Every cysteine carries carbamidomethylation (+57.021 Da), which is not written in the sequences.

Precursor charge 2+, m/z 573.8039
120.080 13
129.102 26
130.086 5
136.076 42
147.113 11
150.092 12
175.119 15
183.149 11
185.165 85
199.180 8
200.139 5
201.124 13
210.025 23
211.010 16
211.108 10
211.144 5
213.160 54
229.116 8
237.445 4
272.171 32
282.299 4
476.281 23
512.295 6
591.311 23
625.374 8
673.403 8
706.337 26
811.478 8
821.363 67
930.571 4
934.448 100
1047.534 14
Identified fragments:
y1 +R 175.119
y4 +TIS 476.281
y5 +D 591.311
y6 +D 706.337
y7 +D 821.363
y8 +L 934.448
y9 +L 1047.534
b2 +VL 213.160
a2 185.165
internal IS 201.124
internal LD 229.116
Peptide: VLLDDDTISR (0.99)
PTMs: none; Elemental formula: C48H83N13O19; Mass error: +0.4 ppm; Explained intensity: 62%; Bond coverage: 7 of 9; Precursor neutral mass: 1145.593 Da

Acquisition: Sample conditions: organism: Plasmodium falciparum. Protease for the digest: trypsin. MS2 fragmentation method: HCD.